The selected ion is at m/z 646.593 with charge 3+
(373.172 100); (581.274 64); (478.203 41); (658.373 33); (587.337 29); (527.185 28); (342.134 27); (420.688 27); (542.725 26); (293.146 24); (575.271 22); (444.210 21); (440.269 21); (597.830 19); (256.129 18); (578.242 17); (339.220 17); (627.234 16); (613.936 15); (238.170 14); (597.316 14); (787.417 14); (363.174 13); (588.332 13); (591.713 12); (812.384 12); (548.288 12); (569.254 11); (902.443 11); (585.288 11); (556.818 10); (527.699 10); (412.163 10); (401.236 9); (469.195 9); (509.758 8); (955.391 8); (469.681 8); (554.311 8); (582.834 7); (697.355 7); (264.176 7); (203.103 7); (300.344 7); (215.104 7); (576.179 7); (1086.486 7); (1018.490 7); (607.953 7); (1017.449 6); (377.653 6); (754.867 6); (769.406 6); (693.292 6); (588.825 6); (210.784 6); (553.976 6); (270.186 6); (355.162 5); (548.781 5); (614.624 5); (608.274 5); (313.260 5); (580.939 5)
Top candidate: R(+6)THS(ph)DAS(ph)DDEAFTTSK(+4)
Assignment confidence: almost certain, 98%
Other candidates: none
PTMs: a heavy SILAC label on R1, phosphorylation on S4, phosphorylation on S7 and a SILAC label on K16
Chemical formula: C65[13C]6H108[2H]4N22O37P2
Calculated mass: 1936.7486 Da
Matched intensity: 35%
Bonds covered: 11 of 15
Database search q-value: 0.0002
Residues the ladder does not order: R1-T2, S4-D5, S7-D8, S15-K16
Annotated peaks: y2+ at 238.170 | b2+ at 264.176 | b5-H3PO4++ at 293.146 | y3+ at 339.220 | b5++ at 342.134 | b6++ at 377.653 | b3+ at 401.236 | b7-H3PO4++ at 412.163 | y4+ at 440.269 | b8-H3PO4++ at 469.681 | b9-H3PO4++ at 527.185 | b9++ at 576.179 | b5-H3PO4+ at 585.288 | y5+ at 587.337 | b10-H3PO4++ at 591.713 | precursor-H3PO4+++ at 613.936 | b11-H3PO4++ at 627.234 | y6+ at 658.373 | y7-H2O+ at 769.406 | y7+ at 787.417 | y8+ at 902.443 | y10-H3PO4+ at 1086.486

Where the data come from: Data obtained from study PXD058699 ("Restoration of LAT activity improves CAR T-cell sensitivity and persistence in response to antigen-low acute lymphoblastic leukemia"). Sample origin: Homo sapiens. Experimental condition: strain: Jurkat (CD22BBz CAR clone) co-incubated with NALM6; material: cells; time: 15 min co-incubation; extract: phosphopeptides (TiO2 and Fe-NTA enrichment); fraction: high pH fraction 11. Digest: trypsin. Spectra were recorded on Q Exactive HF-X using HCD fragmentation.